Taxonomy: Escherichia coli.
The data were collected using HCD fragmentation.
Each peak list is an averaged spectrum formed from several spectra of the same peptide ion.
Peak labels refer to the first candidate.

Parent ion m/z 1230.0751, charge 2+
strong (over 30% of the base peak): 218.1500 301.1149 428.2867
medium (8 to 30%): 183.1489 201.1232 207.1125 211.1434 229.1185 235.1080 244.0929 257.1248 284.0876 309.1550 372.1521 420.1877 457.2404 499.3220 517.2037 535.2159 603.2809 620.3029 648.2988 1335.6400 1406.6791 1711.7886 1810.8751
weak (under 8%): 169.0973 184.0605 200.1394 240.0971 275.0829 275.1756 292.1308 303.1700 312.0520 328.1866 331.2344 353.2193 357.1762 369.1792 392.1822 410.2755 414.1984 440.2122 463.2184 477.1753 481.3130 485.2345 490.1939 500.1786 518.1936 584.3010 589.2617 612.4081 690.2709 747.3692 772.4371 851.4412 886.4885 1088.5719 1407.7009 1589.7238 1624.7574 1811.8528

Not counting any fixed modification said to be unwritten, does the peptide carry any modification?
Yes, as follows: a hexose on C12 and carbamidomethylation on C16.

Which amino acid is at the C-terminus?
K (lysine).

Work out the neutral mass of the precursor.
Result 2458.136 Da; calc: (m/z − 1.00728) × 2.

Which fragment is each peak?
- int AP, 169.10
- int PL-CO, 183.15
- y2-H2O, 200.14
- y2-NH3, 201.12
- a2, 207.11
- int PL, 211.14
- y2, 218.15
- int DI, 229.12
- b2, 235.11
- int QD, 244.09
- int AGQ, 257.12
- int NC[+57.0215], 275.08
- b3, 292.13
- int GQD, 301.11
- int DIV, 328.19
- y3, 331.23
- int APLA, 353.22
- int QDI, 357.18
- int AGQD, 372.15
- y4-H2O, 410.28
- int GQDI, 414.20
- b4, 420.19
- y4, 428.29
- int TTNC[+57.0215], 477.18
- y5, 499.32
- b5-H2O, 517.20
- b5-NH3, 518.19
- b5, 535.22
- y6, 612.41
- a6, 620.30
- b6, 648.30
- b7, 747.37
- y7, 772.44
- y8, 886.49
- y10, 1088.57
- y11-H2O, 1335.64
- y16, 1811.85

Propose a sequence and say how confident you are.
YAGQDIVSNASC[+162.0528]TTNC[+57.0215]LAPLAK (99%)

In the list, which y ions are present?
y2, y3, y4, y5, y6, y7, y8, y10 and y16.

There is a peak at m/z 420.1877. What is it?
m/z 420.1877 = b4; the first 4 residues (YAGQ), charge 1+.